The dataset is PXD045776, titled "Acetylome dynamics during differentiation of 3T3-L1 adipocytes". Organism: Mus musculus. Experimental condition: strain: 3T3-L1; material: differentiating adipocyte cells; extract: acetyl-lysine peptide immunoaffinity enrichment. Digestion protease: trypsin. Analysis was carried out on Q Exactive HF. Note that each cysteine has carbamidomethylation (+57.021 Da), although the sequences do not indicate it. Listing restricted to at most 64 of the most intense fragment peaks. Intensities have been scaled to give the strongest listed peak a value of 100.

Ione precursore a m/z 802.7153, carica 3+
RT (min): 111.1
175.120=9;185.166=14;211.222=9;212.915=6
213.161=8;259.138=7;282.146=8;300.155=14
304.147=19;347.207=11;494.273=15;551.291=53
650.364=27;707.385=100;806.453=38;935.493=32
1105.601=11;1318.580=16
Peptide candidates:
* LVSSENFDDYMK[+42.0106]EVGVGFATR (99%)
PTMs: acetylation on K12 | Formula: C106H160N26O36S | Precursor mass error: +1.3 ppm | Explained intensity: 87% | Cleavages seen: 10 of 20 | Taxon: Mus musculus | Precursor neutral mass: 2405.124 Da | Order taken from the database: L1-V2, S3-M11, A19-T20
Matched peaks: 707.385 = y7 | 551.291 = y5 | 806.453 = y8 | 935.493 = y9 | 650.364 = y6 | 494.273 = y4 | 300.155 = K[+42.0106]E internal | 185.166 = a2 | 1105.601 = y10 | 347.207 = y3 | 175.120 = y1 | 213.161 = b2 | 282.146 = K[+42.0106]E-H2O internal | 259.138 = y2-NH3